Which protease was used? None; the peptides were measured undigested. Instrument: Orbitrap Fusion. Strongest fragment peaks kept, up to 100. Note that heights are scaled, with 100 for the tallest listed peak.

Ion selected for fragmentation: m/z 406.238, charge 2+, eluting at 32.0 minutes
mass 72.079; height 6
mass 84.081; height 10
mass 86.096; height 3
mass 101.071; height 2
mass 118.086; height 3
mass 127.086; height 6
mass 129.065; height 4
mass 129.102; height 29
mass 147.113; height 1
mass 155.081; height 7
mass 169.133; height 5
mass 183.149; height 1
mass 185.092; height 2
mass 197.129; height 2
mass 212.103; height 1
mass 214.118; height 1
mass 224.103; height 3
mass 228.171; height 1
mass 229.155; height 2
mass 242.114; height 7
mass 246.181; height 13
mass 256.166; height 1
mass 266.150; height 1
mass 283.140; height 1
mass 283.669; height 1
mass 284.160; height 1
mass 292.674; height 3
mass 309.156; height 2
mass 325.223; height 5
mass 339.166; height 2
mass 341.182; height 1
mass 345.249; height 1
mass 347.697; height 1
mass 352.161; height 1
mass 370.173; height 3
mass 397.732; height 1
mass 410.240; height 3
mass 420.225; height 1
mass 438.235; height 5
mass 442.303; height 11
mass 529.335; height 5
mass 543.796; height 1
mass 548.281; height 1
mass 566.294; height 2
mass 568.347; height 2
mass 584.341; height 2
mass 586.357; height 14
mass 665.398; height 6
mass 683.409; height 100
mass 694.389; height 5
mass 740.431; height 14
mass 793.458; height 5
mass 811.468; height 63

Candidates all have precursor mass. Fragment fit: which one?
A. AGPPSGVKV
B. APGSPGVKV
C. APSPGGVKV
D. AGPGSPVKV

Final answer: D, AGPGSPVKV. b and y ions matched to peaks: 10 for A, 8 for B, 7 for C and 14 for D.

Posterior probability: 0.99
Matched peaks:
ion	m/z
y_1 +V	118.086
y_2 +K	246.181
y_3 +V	345.249
y_4 +P	442.303
y_5 +S	529.335
y_6 +G	586.357
y_7 +P	683.409
y_8 +G	740.431
b_2 +AG	129.065
b_4 +PG	283.140
b_5 +S	370.173
b_7 +PV	566.294
b_8 +K	694.389
b_8++	347.697
y_2-H2O	228.171
y_2-NH3	229.155
y_5-H2O++	256.166
y_6-H2O	568.347
y_7-H2O	665.398
b_5-H2O	352.161
b_7-H2O	548.281
a_2	101.071
parent	811.468
internal GP-CO	127.086
internal GP	155.081
internal PV-CO	169.133
internal SP	185.092
internal PV	197.129
internal GPG	212.103
internal PGS-H2O	224.103
internal PGS	242.114
internal SPV-H2O	266.150
internal SPV	284.160
internal PVK	325.223
internal PGSP	339.166
internal GSPV	341.182
internal PGSPV	438.235
immonium V	72.079
immonium K-NH3	84.081